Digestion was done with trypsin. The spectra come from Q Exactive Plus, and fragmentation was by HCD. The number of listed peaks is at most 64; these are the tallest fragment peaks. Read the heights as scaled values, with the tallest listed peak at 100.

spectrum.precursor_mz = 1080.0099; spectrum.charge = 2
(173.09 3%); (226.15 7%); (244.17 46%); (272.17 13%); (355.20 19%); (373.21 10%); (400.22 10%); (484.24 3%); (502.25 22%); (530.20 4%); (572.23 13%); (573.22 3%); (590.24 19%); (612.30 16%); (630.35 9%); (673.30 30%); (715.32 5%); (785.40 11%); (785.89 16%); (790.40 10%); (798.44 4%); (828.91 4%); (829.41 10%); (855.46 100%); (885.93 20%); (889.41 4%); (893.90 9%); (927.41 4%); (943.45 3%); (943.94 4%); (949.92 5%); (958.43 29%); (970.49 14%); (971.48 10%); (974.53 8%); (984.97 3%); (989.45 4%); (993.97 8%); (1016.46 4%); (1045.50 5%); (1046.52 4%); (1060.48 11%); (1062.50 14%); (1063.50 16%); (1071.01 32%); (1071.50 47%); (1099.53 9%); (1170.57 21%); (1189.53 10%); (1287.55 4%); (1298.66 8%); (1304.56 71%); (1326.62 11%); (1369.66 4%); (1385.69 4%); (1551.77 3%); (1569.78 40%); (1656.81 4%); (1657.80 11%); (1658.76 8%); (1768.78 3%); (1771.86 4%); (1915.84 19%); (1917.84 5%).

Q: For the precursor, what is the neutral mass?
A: That works out to 2158.005 Da: (m/z − 1.00728) × 2.

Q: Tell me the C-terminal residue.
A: Lysine, i.e. K.

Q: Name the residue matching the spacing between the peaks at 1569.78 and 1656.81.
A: A gap of 87.03 fits serine (S), residue mass 87.03.

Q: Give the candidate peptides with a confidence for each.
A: ATTDNSPSSKAEDGPAKEEPK 99%

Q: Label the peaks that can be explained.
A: 173.09 is b2, 226.15 is y2-H2O, 244.17 is y2, 355.20 is y3-H2O, 373.21 is y3, 400.22 is internal PSSK, 484.24 is y4-H2O, 502.25 is y4, 572.23 is b6-H2O, 573.22 is b6-NH3, 590.24 is b6, 630.35 is y5, 785.40 is y15^2+, 785.89 is y15^2+ iso1, 798.44 is y7, 828.91 is y16^2+, 855.46 is y8, 885.93 is y17^2+, 893.90 is b18^2+, 949.92 is b19-NH3^2+, 958.43 is b19^2+, 970.49 is y9, 984.97 is y19-H2O^2+, 989.45 is b10, 993.97 is y19^2+, 1060.48 is b11, 1071.01 is precursor-H2O^2+, 1071.50 is precursor-NH3^2+, 1099.53 is y10, 1170.57 is y11, 1189.53 is b12, 1298.66 is y12, 1304.56 is b13, 1385.69 is y13, 1551.77 is y15-H2O, 1569.78 is y15, 1656.81 is y16, 1768.78 is b18-H2O, 1915.84 is b19

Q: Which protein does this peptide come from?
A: Neuromodulin (Gap43, P06837), residues 137 to 157.